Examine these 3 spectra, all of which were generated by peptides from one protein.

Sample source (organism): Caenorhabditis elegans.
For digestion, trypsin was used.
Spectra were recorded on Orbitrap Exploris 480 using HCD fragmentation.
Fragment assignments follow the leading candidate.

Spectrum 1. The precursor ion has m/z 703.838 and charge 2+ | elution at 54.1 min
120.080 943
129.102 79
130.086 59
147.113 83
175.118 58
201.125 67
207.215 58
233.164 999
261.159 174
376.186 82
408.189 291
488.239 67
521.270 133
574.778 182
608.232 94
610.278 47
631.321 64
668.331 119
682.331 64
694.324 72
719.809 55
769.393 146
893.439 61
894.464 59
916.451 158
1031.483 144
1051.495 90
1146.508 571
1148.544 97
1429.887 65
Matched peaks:
120.080,F immonium
129.102,y1-H2O
130.086,y1-NH3
147.113,y1
233.164,a2
261.159,b2
376.186,b3
408.189,y3
521.270,y4
668.331,y5
769.393,y6
916.451,y7
1031.483,y8
1146.508,y9
Proposed peptide: FIDDFTFIC[Carbamidomethyl]TK
Confidence: near certain, 99%

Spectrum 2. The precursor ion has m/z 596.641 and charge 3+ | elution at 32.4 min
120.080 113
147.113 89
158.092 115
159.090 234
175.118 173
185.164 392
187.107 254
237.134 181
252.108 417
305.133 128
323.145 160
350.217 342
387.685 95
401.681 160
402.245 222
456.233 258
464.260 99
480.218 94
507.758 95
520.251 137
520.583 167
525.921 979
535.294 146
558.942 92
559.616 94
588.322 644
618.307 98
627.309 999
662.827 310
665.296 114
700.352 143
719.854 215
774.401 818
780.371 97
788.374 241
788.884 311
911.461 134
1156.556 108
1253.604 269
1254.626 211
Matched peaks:
158.092,y1-NH3
159.090,W immonium
175.118,y1
185.164,a2
237.134,int. VH
252.108,int. HN
323.145,int. HNA
350.217,b3
402.245,y3
456.233,y6(2+)
464.260,b4
480.218,int. PGSTH
507.758,b10(2+)
525.921,y13(3+)
535.294,b5
558.942,y14(3+)
588.322,y4
618.307,y10-H2O(2+)
627.309,y10(2+)
662.827,y11(2+)
719.854,y12(2+)
774.401,y5
788.374,y13(2+)
911.461,y6
1156.556,y9
1253.604,y10
Proposed peptide: IVHNAPGSTHWWLNR
Confidence: near certain, 99%

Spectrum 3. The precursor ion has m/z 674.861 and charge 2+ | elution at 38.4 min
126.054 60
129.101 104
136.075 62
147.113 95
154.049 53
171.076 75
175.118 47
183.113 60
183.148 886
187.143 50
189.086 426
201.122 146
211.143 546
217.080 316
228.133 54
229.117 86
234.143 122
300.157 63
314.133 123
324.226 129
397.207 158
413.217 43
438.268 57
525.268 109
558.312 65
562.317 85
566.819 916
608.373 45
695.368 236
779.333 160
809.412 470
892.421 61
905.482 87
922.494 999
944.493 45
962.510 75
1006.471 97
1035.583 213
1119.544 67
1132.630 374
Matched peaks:
129.101,y1-H2O
136.075,Y immonium
147.113,y1
183.148,int. PI-CO
189.086,a2
211.143,int. PI
217.080,b2
228.133,int. LN
234.143,y2
314.133,b3
324.226,int. PIL
397.207,y3
438.268,int. PILN
525.268,y4
566.819,y10(2+)
608.373,int. PILNGL
695.368,y6
809.412,y7
922.494,y8
1035.583,y9
1132.630,y10
Proposed peptide: SEPILNGLQYSK
Confidence: near certain, 99%

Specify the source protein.
F-box associated domain-containing protein (CELE_T05F1.2, Q9XUR4).

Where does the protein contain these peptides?
FIDDFTFICTK (12-22), IVHNAPGSTHWWLNR (254-268), SEPILNGLQYSK (402-413).

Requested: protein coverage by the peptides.
7% coverage, from 38 of 579 residues.